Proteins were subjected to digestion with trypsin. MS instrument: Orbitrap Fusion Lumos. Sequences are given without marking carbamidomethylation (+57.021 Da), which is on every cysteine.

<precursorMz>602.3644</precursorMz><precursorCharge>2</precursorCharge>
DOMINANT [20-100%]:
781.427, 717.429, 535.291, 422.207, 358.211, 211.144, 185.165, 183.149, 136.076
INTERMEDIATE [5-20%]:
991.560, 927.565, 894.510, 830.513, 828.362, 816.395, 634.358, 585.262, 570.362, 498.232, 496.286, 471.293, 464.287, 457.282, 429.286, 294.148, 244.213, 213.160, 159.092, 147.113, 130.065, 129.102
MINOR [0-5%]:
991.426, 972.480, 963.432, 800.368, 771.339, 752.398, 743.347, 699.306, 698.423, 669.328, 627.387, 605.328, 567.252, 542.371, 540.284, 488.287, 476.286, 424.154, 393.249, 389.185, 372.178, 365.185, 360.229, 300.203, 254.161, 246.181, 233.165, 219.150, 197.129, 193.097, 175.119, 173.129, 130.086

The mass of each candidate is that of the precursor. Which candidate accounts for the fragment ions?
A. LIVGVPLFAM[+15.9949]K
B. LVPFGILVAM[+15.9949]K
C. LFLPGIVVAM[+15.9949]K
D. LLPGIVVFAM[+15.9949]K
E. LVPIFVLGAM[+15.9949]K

LVPIFVLGAM[+15.9949]K, candidate E. Number of matched b and y ions: 3 for A, 9 for B, 4 for C, 3 for D and 12 for E.

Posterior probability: 0.99
Ion assignments: y7 at 781.427; a2 at 185.165; y7-CH4SO at 717.429; y4-CH4SO at 358.211; y5 at 535.291; y4 at 422.207; y9-CH4SO at 927.565; y6 at 634.358; y9²⁺ at 496.286; y9 at 991.560; y8 at 894.510; b2 at 213.160; b5 at 570.362; internal VPIF at 457.282; y5-CH4SO at 471.293; y1 at 147.113; y8-CH4SO at 830.513; y2 at 294.148; y1-H2O at 129.102; y9-CH4SO²⁺ at 464.287; y1-NH3 at 130.086; y3 at 365.185; internal PIFVLG at 627.387; internal IFV at 360.229; internal LGAM[+15.9949] at 389.185; a5 at 542.371
Apparently also in the isolation window: RPEDSWGYFEM[+15.9949]FVK [z=3] - y2 at 246.181; b2 at 254.161; y3 at 393.249; b4 at 498.232; y4 at 540.284; b5 at 585.262; y5 at 669.328; b6 at 771.339; y6 at 816.395; b7 at 828.362; b8 at 991.426